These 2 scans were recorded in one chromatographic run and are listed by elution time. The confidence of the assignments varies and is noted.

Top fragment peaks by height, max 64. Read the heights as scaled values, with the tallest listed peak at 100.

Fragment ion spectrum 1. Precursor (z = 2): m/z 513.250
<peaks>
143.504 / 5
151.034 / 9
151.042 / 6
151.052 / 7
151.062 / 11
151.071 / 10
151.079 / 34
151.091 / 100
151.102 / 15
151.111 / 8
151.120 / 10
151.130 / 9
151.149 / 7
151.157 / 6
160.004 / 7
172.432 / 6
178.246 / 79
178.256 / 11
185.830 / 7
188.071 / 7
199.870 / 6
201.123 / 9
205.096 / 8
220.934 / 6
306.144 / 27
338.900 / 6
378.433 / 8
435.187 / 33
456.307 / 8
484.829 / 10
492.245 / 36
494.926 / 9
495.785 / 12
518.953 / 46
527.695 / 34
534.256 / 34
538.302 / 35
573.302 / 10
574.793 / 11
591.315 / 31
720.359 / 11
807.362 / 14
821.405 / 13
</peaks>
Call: SLFGSVETW [toss-up, 60%]; else YAASVVETW [long shot, 30%]
Another sequence also explains some of the peaks.
Peak assignments, taking the likeliest candidate: b2 at 201.123 | y1 at 205.096 | y2 at 306.144 | y3 at 435.187 | b5 at 492.245 | y4 at 534.256 | b6-18 at 573.302 | b6 at 591.315 | b7 at 720.359 | y7-18 at 807.362 | b8 at 821.405

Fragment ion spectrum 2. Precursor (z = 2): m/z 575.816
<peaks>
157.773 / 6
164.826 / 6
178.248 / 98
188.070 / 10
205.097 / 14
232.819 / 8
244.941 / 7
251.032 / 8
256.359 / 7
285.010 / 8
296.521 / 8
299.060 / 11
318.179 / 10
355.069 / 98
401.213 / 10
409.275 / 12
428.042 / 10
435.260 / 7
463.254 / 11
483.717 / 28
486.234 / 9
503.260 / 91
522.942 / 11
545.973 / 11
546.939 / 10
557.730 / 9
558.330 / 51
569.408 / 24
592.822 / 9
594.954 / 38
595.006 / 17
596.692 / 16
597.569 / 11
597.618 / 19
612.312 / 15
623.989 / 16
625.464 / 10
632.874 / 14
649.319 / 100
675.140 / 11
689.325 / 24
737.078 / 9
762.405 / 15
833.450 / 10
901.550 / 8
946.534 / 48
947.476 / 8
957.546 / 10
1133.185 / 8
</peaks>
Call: IVYSKGGQLW [likely, 65%]
Peak assignments: y1 at 205.097 | y2 at 318.179 | a4 at 435.260 | b4 at 463.254 | y4-17 at 486.234 | y4 at 503.260 | b8 at 833.450 | b9 at 946.534
Likely also present: VSYLGELGQW [z=2] - b6 at 649.319 | y6 at 689.325 | b7 at 762.405 | b9 at 947.476

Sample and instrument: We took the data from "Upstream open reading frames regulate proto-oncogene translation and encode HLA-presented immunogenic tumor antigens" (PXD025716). Organism(s): Homo sapiens. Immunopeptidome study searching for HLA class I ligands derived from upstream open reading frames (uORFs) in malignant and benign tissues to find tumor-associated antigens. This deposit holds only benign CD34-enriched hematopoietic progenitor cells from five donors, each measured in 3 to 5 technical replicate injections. HLA class I immunoaffinity purification with pan-HLA antibody W6/32 from CD34-enriched progenitor cells; peptides separated on 25 cm PepMap nano-LC column, 90 min gradient, Orbitrap Fusion Lumos, data-dependent top-speed CID, m/z 400–650. The sample: material: CD34-enriched hematopoietic progenitor cells from mobilized blood; clinical group: benign (no hematological malignancy); extract: HLA class I peptides (W6/32 immunoaffinity); method: nano-LC-MS/MS, Orbitrap Fusion Lumos, CID, positive. The samples were not digested with a protease. Peptide fragmentation: CID.